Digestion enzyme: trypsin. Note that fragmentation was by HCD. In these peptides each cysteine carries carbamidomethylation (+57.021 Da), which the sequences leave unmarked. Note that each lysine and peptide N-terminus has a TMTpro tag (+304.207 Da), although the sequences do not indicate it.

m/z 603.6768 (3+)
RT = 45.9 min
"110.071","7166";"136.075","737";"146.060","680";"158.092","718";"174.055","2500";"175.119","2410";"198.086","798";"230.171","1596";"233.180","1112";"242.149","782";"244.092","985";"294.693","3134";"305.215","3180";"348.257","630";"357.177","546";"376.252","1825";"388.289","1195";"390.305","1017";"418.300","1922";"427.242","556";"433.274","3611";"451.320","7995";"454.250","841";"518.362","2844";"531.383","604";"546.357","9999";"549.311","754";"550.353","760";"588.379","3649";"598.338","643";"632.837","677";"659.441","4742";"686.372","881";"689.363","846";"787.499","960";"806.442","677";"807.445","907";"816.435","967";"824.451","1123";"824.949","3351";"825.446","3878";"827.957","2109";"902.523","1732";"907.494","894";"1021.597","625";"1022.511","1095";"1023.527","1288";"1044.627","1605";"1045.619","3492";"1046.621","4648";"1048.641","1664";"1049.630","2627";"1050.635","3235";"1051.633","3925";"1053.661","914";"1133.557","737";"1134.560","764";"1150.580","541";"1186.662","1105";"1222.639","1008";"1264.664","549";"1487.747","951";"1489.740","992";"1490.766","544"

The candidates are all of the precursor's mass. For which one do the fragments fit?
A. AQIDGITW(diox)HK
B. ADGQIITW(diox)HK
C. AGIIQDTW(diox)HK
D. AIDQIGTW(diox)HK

(C)

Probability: 0.90
Peaks accounted for:
110.07	Imm-H
242.15	int IQ
244.09	int QD
294.69	y(2)++
305.22	cleaved tag
348.26	a(1)
357.18	int IQD
376.25	b(1)
433.27	b(2)
451.32	y(1)
454.25	y(4)++
518.36	a(3)
546.36	b(3)
588.38	y(2)
659.44	b(4)
787.50	b(5)
806.44	y(3)
902.52	b(6)
907.49	y(4)
1022.51	y(5)
1133.56	y(6)-NH3
1134.56	y(6)-NH3 iso1
1150.58	y(6)